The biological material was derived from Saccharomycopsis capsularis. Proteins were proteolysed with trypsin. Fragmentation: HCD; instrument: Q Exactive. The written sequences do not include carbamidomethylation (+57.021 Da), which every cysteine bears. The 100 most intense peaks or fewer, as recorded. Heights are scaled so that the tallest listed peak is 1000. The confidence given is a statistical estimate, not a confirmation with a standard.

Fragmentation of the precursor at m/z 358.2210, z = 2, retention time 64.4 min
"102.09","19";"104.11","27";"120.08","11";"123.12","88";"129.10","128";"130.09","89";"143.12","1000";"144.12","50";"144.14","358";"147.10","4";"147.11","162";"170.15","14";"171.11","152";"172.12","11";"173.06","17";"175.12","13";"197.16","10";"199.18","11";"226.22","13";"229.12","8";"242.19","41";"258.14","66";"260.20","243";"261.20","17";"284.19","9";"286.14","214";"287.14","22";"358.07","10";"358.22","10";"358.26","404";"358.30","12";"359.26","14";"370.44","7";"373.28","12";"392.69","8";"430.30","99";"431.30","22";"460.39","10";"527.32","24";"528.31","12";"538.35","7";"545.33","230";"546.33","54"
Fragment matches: y_1 at 147.11, y_2 at 260.20, y_3 at 373.28, y_4 at 430.30, y_5 at 545.33, b_2 at 171.11, b_3 at 286.14, y_1-18 at 129.10, y_1-17 at 130.09, y_2-18 at 242.19, y_5-18 at 527.32, a_2 at 143.12, a_3 at 258.14, int(DG) at 173.06, int(GLL) at 284.19, a_2 isotope at 144.12, b_2 isotope at 172.12, y_2 isotope at 261.20, b_3 isotope at 287.14, y_4 isotope at 431.30, y_5 isotope at 546.33
Peptide call: AVDGLLK
Confidence: 0.98
Lower-ranked matches: none found
Modified residues: none
Elemental formula: C32H58N8O10
Calculated mass: 714.4276 Da
Mass error: -0.2 ppm
Bonds covered: 5 of 6
Neutral mass: 714.427 Da
Order not fixed by the main ion series: A1-V2